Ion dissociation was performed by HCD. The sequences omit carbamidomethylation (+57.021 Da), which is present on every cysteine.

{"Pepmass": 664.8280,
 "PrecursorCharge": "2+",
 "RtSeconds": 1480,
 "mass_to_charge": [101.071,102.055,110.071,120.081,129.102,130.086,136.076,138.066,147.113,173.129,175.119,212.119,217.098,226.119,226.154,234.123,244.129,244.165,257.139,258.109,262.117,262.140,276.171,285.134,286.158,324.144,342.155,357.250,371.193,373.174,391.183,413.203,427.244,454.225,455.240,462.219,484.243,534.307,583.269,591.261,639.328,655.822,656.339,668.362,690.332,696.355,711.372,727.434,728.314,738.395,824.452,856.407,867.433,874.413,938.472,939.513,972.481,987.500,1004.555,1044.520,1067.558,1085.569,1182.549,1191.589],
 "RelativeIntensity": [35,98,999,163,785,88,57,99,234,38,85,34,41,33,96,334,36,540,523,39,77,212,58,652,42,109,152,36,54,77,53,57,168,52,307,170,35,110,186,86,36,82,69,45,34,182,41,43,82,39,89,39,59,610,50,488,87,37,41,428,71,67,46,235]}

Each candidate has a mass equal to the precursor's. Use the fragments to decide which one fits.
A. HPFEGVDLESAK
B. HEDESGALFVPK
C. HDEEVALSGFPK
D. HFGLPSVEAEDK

D.

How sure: firm
Peak assignments: y1 147.113; y2 262.140; y3 391.183; y4 462.219; y5 591.261; y6 690.332; y8 874.413; y9 987.500; y10 1044.520; y11 1191.589; b2 285.134; b3 342.155; b4 455.240; b6 639.328; b7 738.395; b8 867.433; b9 938.472; b11 1182.549; y1-H2O 129.102; y1-NH3 130.086; y2-H2O 244.129; y3-H2O 373.174; y8-H2O 856.407; b3-H2O 324.144; a2 257.139; a4 427.244; precursor-H2O^2+ 655.822; int PSVE 413.203; int PSVEA 484.243; immonium E 102.055; immonium H 110.071; immonium F 120.081